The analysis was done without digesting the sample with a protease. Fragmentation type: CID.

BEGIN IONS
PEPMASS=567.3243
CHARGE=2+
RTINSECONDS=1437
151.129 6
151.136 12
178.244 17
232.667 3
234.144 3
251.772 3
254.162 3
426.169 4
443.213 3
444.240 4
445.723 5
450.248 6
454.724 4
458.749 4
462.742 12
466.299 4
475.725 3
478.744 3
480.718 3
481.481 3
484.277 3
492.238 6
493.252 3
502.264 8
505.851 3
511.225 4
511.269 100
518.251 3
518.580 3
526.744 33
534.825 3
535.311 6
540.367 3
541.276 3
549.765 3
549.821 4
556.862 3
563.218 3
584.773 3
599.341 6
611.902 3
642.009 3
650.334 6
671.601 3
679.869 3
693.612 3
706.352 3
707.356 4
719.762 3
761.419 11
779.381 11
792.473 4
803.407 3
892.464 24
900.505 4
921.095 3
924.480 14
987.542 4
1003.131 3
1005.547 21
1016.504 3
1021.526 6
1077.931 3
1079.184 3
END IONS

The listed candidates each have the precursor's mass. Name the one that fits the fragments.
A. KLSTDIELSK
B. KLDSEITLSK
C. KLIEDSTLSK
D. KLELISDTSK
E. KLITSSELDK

KLIEDSTLSK, listed as C.

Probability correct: 99%
Peak identities: 892.464 is y8, 1005.547 is y9, 779.381 is y7, 599.341 is b5, 535.311 is y5, 650.334 is y6, 987.542 is b9, 900.505 is b8, 466.299 is b4-H2O, 234.144 is y2